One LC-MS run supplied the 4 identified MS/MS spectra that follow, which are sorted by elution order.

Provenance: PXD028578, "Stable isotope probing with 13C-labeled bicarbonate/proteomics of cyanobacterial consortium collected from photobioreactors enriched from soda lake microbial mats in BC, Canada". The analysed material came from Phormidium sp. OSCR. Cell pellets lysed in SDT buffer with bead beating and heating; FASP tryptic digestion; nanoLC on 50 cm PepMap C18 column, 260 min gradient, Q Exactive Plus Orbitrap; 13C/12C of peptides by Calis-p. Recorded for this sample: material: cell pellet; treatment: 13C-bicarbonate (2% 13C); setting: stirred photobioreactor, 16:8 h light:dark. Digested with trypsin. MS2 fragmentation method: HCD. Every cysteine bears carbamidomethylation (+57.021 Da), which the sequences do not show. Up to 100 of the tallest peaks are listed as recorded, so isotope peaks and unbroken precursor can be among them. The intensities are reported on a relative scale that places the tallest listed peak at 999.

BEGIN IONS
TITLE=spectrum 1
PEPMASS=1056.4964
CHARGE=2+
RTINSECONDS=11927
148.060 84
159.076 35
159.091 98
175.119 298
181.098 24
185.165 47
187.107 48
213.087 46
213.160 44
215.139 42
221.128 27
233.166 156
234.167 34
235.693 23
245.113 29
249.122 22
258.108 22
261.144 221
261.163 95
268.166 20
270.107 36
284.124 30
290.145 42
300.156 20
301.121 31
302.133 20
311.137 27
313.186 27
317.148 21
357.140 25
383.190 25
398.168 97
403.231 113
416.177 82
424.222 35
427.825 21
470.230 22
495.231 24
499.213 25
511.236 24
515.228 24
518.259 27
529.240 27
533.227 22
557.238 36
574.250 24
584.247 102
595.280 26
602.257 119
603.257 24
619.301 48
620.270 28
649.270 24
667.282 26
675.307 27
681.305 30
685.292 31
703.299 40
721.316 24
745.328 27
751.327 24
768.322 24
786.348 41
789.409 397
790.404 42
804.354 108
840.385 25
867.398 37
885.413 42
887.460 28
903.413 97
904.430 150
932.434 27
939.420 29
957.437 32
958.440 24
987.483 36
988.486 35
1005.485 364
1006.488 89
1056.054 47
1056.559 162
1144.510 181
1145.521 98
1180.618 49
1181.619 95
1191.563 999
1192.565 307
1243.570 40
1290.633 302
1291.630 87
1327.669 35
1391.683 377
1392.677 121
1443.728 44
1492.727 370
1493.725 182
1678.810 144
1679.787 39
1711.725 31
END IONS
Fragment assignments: 175.119 = y(1) +R, 290.145 = y(2) +D, 403.231 = y(3) +L, 518.259 = y(4) +D, 619.301 = y(5) +T, 789.409 = y(7) +GL, 904.430 = y(8) +D, 1005.485 = y(9) +T, 1191.563 = y(10) +W, 1290.633 = y(11) +V, 1391.683 = y(12) +T, 1492.727 = y(13) +T, 1678.810 = y(14) +W, 620.270 = b(6), 721.316 = b(7) +T, 987.483 = y(9)-H2O, 258.108 = b(3)-H2O, 416.177 = b(5)-H2O, 602.257 = b(6)-H2O, 703.299 = b(7)-H2O, 804.354 = b(8)-H2O, 903.413 = b(9)-H2O, 159.076 = internal-TG, 215.139 = internal-LT, 159.091 = imm(W), 603.257 = b(6)-H2O 13C, 988.486 = y(9)-H2O 13C, 1006.488 = y(9) 13C, 1192.565 = y(10) 13C, 1291.630 = y(11) 13C, 1392.677 = y(12) 13C, 1493.725 = y(13) 13C
Ranked matches:
  SSTGTWTTVWTDGLTDLDR - 99%
Elemental formula: C91H138N24O34; Precursor error: -1.2 ppm; Bond coverage: 13 of 18; Precursor neutral mass: 2110.978 Da; Stretches of unproven order: S1-T5, G13-L14

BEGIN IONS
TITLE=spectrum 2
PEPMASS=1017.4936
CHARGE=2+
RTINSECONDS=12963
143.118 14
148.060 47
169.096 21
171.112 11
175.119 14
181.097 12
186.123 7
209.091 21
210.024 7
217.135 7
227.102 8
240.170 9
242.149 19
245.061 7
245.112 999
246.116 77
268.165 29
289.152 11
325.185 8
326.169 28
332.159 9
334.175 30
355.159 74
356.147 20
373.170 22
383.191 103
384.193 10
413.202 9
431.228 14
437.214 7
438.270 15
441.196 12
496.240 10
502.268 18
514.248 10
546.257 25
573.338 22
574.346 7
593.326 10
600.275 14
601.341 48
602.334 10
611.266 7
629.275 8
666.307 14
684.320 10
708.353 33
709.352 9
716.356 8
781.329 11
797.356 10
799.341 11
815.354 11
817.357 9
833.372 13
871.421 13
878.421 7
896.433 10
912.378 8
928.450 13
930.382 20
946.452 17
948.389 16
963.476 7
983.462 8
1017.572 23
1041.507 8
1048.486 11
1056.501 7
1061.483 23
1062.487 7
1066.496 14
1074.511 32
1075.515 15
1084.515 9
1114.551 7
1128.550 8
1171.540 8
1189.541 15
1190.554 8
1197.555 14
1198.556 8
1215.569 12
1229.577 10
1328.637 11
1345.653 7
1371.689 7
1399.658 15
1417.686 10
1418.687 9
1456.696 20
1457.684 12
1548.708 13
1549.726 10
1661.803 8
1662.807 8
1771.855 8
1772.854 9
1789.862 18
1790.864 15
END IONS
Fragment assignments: 148.060 = y(1) +E, 245.112 = y(2) +P, 373.170 = y(3) +Q, 171.112 = b(2) +GI, 334.175 = b(3) +Y, 431.228 = b(4) +P, 502.268 = b(5) +A, 716.356 = b(7) +VD, 1128.550 = b(11), 1417.686 = b(14) +TST, 1548.708 = b(15) +M, 1661.803 = b(16) +L, 1789.862 = b(17) +Q, 227.102 = y(2)-H2O, 355.159 = y(3)-H2O, 356.147 = y(3)-NH3, 1399.658 = b(14)-H2O, 1771.855 = b(17)-H2O, 143.118 = a(2), 169.096 = internal-PA, 242.149 = internal-LQ, 268.165 = internal-PAV, 326.169 = internal-DPL, 332.159 = internal-YPA, 383.191 = internal-PAVD, 413.202 = internal-PLDS, 441.196 = internal-DPLD, 514.248 = internal-PLDST, 593.326 = internal-PAVDPL, 246.116 = y(2) 13C, 384.193 = internal-PAVD 13C, 1418.687 = b(14) 13C, 1662.807 = b(16) 13C, 1772.854 = b(17)-H2O 13C, 1790.864 = b(17) 13C
Ranked matches:
  GIYPAVDPLDSTSTMLQPE - 99%
Elemental formula: C89H140N20O32S; Precursor error: +3.1 ppm; Bond coverage: 11 of 18; Precursor neutral mass: 2032.973 Da; Stretches of unproven order: G1-I2, V6-D7, P8-S11, T12-T14

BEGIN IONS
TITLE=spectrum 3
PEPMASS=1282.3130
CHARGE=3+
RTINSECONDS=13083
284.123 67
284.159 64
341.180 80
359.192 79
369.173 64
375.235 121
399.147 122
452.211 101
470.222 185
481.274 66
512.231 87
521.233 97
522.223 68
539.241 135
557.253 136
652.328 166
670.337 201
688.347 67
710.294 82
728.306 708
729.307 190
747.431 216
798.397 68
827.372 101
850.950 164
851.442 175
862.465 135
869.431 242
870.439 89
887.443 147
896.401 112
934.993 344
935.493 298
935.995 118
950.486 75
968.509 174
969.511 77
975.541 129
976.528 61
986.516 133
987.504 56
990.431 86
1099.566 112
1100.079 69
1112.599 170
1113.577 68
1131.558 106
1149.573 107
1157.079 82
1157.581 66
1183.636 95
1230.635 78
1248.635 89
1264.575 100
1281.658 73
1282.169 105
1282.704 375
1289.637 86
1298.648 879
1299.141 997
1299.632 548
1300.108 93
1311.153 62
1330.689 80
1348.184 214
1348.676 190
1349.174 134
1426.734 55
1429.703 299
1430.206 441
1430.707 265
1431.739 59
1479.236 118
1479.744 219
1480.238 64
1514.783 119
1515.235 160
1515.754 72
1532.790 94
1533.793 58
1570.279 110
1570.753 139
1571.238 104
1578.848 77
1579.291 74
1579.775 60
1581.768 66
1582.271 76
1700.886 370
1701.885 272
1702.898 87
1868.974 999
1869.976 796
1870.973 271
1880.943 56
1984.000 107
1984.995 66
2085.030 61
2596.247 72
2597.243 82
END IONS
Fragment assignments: 375.235 = y(3) +LSR, 747.431 = y(7), 862.465 = y(8) +D, 975.541 = y(9) +L, 1112.599 = y(10) +H, 1183.636 = y(11) +A, 1330.689 = y(12) +F, 1431.739 = y(13) +T, 1532.790 = y(14) +T, 1700.886 = y(16) +PA, 850.950 = y(16) 2+, 1868.974 = y(18) +PA, 934.993 = y(18) 2+, 1984.000 = y(19) +D, 2085.030 = y(20) +T, 1099.566 = y(21) 2+ +L, 1157.079 = y(22) 2+ +D, 2596.247 = y(25) +PAD, 1298.648 = y(25) 2+, 1348.184 = y(26) 2+ +V, 1429.703 = y(27) 2+ +Y, 1479.236 = y(28) 2+ +V, 688.347 = b(7), 887.443 = b(9) +QA, 986.516 = b(10) +V, 1149.573 = b(11) +Y, 1248.635 = b(12) +V, 1289.637 = y(25)-H2O 2+, 1570.279 = y(30)-NH3 2+, 369.173 = b(4)-H2O, 470.222 = b(5)-H2O, 557.253 = b(6)-H2O, 670.337 = b(7)-H2O, 798.397 = b(8)-H2O, 869.431 = b(9)-H2O, 968.509 = b(10)-H2O, 1131.558 = b(11)-H2O, 1230.635 = b(12)-H2O, 284.123 = internal-PAD, 341.180 = internal-APAT, 359.192 = internal-GSIT, 399.147 = internal-PADD, 512.231 = internal-PADDL, 870.439 = b(9)-H2O 13C, 935.493 = y(18) 2+ 13C, 935.995 = y(18) 2+ 13C2, 969.511 = b(10)-H2O 13C, 1157.581 = y(22) 2+ 13C, 1299.141 = y(25) 2+ 13C, 1299.632 = y(25) 2+ 13C2, 1348.676 = y(26) 2+ 13C, 1349.174 = y(26) 2+ 13C2, 1430.206 = y(27) 2+ 13C, 1430.707 = y(27) 2+ 13C2, 1479.744 = y(28) 2+ 13C, 1480.238 = y(28) 2+ 13C2, 1533.793 = y(14) 13C, 1701.885 = y(16) 13C, 1702.898 = y(16) 13C2, 1869.976 = y(18) 13C, 1870.973 = y(18) 13C2, 1984.995 = y(19) 13C, 2597.243 = y(25) 13C
Ranked matches:
  EGSITSIQAVYVPADDLTDPAPATTFAHLDATTVLSR selected as M+1 - 90%
Elemental formula: C169H267N43O59; Bond coverage: 20 of 36; Precursor neutral mass: 3843.917 Da (M+1 peak); Stretches of unproven order: E1-I7, Q8-A9, P13-D15, P20-A21, P22-A23, A31-V34, L35-R37

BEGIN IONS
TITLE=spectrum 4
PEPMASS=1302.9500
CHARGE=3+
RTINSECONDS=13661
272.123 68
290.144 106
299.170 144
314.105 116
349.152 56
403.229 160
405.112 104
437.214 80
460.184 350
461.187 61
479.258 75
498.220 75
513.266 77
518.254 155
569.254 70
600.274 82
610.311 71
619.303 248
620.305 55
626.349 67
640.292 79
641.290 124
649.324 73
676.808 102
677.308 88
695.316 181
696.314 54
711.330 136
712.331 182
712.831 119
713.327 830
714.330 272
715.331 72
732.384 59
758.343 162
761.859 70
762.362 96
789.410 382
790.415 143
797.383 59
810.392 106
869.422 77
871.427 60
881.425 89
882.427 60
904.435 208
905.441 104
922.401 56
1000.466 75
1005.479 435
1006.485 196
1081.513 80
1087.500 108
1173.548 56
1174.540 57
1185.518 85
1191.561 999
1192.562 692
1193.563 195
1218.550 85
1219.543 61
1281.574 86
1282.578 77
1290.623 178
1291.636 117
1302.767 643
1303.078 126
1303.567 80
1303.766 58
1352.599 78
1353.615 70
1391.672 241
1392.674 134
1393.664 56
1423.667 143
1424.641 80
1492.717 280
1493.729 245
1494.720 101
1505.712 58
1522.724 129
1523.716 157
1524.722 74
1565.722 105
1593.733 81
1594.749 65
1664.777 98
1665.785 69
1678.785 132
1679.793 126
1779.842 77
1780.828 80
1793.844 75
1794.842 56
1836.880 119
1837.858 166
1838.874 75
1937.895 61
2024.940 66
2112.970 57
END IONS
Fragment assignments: 290.144 = y(2) +DR, 403.229 = y(3) +L, 518.254 = y(4) +D, 619.303 = y(5) +T, 732.384 = y(6) +L, 789.410 = y(7) +G, 904.435 = y(8) +D, 1005.479 = y(9) +T, 1191.561 = y(10) +W, 1290.623 = y(11) +V, 1391.672 = y(12) +T, 1492.717 = y(13) +T, 1678.785 = y(14) +W, 1779.842 = y(15) +T, 1836.880 = y(16) +G, 1937.895 = y(17) +T, 2024.940 = y(18) +S, 460.184 = b(4), 713.327 = b(7) +PGV, 810.392 = b(8) +P, 881.425 = b(9) +A, 1281.574 = b(13), 1352.599 = b(14) +A, 1423.667 = b(15) +A, 1522.724 = b(16) +V, 1593.733 = b(17) +A, 1664.777 = b(18) +A, 1793.844 = b(19) +E, 1173.548 = y(10)-H2O, 1174.540 = y(10)-NH3, 649.324 = b(7)-CH4SO, 695.316 = b(7)-H2O, 1505.712 = b(16)-NH3, 1494.720 = a(16), 272.123 = internal-EAA, 479.258 = internal-PQPGV, 498.220 = internal-PAEEA, 569.254 = internal-PAEEAA, 461.187 = b(4) 13C, 620.305 = y(5) 13C, 696.314 = b(7)-H2O 13C, 714.330 = b(7) 13C, 715.331 = b(7) 13C2, 790.415 = y(7) 13C, 882.427 = b(9) 13C, 905.441 = y(8) 13C, 1006.485 = y(9) 13C, 1192.562 = y(10) 13C, 1193.563 = y(10) 13C2, 1282.578 = b(13) 13C, 1291.636 = y(11) 13C, 1392.674 = y(12) 13C, 1493.729 = y(13) 13C, 1523.716 = b(16) 13C, 1524.722 = b(16) 13C2, 1594.749 = b(17) 13C, 1665.785 = b(18) 13C, 1679.793 = y(14) 13C, 1794.842 = b(19) 13C
Ranked matches:
  M(ox)SPQPGVPAEEAAAAVAAESSTGTWTTVWTDGLTDLDR selected as M+2 - 99%
Elemental formula: C167H258N44O62S; Bond coverage: 28 of 37; Precursor neutral mass: 3905.828 Da (M+2 peak); Stretches of unproven order: M1-Q4, P5-V7, E10-A13, D37-R38